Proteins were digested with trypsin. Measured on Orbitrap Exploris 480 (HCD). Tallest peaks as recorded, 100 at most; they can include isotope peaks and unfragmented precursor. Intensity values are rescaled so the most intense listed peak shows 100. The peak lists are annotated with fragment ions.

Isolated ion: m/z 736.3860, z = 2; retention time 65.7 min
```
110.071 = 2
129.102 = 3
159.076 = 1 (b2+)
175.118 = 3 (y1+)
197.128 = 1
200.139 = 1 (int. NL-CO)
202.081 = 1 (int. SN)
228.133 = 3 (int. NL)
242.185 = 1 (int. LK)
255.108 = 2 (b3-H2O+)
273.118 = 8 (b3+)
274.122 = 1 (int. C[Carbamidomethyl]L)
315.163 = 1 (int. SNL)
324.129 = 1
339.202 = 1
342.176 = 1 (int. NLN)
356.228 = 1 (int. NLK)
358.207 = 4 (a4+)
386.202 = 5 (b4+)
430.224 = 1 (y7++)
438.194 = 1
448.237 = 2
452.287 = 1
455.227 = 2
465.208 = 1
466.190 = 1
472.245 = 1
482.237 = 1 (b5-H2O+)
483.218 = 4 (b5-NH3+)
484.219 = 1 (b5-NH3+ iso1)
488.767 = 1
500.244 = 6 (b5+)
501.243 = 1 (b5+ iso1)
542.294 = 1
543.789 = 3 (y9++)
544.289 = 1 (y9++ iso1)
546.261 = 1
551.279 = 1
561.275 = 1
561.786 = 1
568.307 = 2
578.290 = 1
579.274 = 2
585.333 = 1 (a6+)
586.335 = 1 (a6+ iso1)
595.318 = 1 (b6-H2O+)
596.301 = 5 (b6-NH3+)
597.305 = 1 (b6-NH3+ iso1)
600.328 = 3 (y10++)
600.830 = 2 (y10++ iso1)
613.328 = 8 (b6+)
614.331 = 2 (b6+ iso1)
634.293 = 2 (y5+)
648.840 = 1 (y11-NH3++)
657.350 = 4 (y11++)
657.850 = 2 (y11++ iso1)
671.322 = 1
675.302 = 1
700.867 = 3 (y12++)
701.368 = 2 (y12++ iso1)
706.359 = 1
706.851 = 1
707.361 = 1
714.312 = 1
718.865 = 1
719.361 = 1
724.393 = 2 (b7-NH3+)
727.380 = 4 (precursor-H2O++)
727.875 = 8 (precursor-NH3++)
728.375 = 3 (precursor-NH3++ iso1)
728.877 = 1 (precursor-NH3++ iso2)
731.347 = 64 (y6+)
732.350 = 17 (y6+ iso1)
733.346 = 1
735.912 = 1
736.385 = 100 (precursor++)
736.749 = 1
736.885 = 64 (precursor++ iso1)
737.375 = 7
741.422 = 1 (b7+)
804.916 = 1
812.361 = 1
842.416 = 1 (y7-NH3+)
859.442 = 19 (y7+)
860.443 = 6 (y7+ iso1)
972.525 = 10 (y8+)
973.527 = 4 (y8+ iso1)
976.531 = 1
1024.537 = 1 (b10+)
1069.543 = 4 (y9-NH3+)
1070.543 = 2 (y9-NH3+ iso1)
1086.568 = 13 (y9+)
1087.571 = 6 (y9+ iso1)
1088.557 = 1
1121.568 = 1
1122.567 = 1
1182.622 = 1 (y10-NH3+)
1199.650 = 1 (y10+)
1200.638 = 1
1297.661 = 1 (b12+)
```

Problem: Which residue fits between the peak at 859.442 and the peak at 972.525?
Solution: A residue mass of 113.084, that of leucine or isoleucine (L/I), matches the observed gap of 113.083.

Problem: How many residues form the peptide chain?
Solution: Its length is 13 residues.

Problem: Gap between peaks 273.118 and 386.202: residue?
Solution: gap=113.084; residue=leucine or isoleucine (L/I); residue mass=113.084

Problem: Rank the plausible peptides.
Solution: ASNLNLKPGEC[Carbamidomethyl]LR
Confidence: secure, 99%

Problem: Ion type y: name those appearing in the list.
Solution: y1, y5, y6, y7, y8, y9, y10, y11 and y12.